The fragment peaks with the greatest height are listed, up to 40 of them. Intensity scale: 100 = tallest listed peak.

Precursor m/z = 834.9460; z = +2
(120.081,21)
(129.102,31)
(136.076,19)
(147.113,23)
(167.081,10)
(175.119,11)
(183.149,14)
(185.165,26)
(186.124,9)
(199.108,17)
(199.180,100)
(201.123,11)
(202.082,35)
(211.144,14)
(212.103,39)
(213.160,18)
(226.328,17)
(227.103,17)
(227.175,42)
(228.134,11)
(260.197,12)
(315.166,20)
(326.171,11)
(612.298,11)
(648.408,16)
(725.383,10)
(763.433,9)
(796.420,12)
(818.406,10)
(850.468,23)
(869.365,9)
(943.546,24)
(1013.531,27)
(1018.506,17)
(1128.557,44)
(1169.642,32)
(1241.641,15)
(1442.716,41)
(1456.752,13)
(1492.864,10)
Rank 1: IISNLDYSDFQIIK
Conf.: near certain, 99%
Formula: C77H121N17O24
Monoisotopic mass: 1667.8770 Da
Precursor mass error: +0.2 ppm
Intensity explained: 59%
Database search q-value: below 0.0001
From protein: acylphosphatase (Acyp1, A0A0G2K899)
Organism: Rattus norvegicus
Ions assigned: y1 (147.113); y2 (260.197); y5 (648.408); y6 (763.433); y7 (850.468); y8 (1013.531); y9 (1128.557); y10 (1241.641); y12 (1442.716); b2 (227.175); y1-H2O (129.102); a2 (199.180); int(IS) (201.123); int(SN) (202.082); int(NL) (228.134); int(ISN) (315.166); Imm-F (120.081); Imm-Y (136.076)
Probable second peptide in the scan: VIAPTNAEVLPILPEPESLELKK (3+, m/z 834.15): b2 (213.160); b8 (796.420); y8 (943.546); y10 (1169.642); y13 (1492.864)

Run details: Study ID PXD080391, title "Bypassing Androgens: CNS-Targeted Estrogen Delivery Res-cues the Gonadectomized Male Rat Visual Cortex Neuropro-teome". Sample origin: Rattus norvegicus. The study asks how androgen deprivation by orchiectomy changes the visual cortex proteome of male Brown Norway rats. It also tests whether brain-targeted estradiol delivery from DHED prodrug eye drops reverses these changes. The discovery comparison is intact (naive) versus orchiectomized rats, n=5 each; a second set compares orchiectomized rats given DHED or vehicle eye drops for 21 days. The sample: strain: Brown Norway; material: visual cortex; treatment: orchiectomy. The proteins underwent trypsin digestion. Acquired on Orbitrap Exploris 480.